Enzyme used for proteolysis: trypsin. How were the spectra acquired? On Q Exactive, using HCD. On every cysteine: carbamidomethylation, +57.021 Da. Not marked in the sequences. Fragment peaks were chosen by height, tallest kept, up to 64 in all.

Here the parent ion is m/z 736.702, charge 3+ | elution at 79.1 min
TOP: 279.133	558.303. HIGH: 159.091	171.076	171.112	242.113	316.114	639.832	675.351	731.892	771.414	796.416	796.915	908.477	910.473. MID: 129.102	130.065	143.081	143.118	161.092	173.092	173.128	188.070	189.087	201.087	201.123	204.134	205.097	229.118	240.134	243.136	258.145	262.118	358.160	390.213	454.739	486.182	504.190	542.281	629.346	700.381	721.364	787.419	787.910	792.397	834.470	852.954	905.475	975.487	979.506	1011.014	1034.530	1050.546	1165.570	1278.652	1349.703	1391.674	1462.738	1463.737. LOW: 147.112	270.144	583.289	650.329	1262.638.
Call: STAEDIELALDAAHAAAPAWGK
Conf.: 0.99
PTMs: none | Elemental formula: C97H150N26O33 | Calculated monoisotopic mass: 2207.0859 Da | Matched intensity: 72% | Bonds covered: 19 of 21 | Measured neutral mass: 2207.084 Da
Interpreted peaks:
y(1)-H2O: 129.102
int. AA: 143.081
y(1): 147.112
W immonium: 159.091
a(2): 161.092
b(2)-H2O: 171.076
int. TA: 173.092
b(2): 189.087
int. AE: 201.087
int. DI-CO: 201.123
y(2): 204.134
int. DI: 229.118
int. AAP: 240.134
b(3)-H2O: 242.113
int. IE: 243.136
int. AED: 316.114
int. EDI: 358.160
y(3): 390.213
y(9)++: 454.739
b(5)-H2O: 486.182
b(5): 504.190
y(5): 558.303
y(12)++: 583.289
y(6): 629.346
y(13)++: 639.832
y(19)+++: 650.329
y(14)++: 675.351
y(7): 700.381
y(15)++: 731.892
y(8): 771.414
y(16)-NH3++: 787.910
y(16)++: 796.416
y(16)++ 13C: 796.915
y(17)++: 852.954
y(9): 908.477
y(18)++: 910.473
y(10): 979.506
y(11): 1050.546
y(12): 1165.570
y(13): 1278.652
y(14): 1349.703